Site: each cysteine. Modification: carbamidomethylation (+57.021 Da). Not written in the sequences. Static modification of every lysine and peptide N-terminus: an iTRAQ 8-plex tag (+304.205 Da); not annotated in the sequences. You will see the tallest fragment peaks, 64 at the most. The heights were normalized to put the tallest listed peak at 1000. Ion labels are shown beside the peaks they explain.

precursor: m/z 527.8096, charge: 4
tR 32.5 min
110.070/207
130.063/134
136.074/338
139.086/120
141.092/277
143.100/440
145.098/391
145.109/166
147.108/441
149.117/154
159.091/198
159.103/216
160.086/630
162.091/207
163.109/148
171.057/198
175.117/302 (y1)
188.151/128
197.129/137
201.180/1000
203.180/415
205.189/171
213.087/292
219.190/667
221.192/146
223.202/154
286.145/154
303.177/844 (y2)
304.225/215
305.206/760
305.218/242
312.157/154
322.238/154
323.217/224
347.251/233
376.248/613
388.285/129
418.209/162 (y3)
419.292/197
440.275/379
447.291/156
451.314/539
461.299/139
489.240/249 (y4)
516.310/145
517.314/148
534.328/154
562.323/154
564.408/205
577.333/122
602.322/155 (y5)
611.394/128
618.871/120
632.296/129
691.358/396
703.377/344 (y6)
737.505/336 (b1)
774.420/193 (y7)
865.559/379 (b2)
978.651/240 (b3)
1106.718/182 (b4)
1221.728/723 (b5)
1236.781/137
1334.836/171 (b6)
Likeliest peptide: KQLQDIATLADQR
Match probability: 99%
Modified residues: only the fixed ones
Precursor mass error: -5.6 ppm
Matched intensity: 24%
Bond coverage: 12 of 12
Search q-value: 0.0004
Protein: Importin-7 (Ipo7, Q9EPL8)
Position in protein: 990-1002
Precursor neutral mass: 2107.209 Da
Order not shown by the fragments: none

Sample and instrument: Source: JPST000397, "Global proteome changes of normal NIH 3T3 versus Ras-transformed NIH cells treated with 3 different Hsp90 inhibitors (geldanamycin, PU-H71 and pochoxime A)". The origin of the sample is Mus musculus. Experimental condition: material: cultured fibroblast cells; time: 24 h treatment; medium: DMEM with 10% fetal bovine serum; mixed in run: normal NIH-3T3 and Ras-transformed NIH-3T3 cells treated with vehicle (DMSO), geldanamycin, PU-H71 or pochoxime A. Enzyme: trypsin. Note that the instrument was TripleTOF 5600.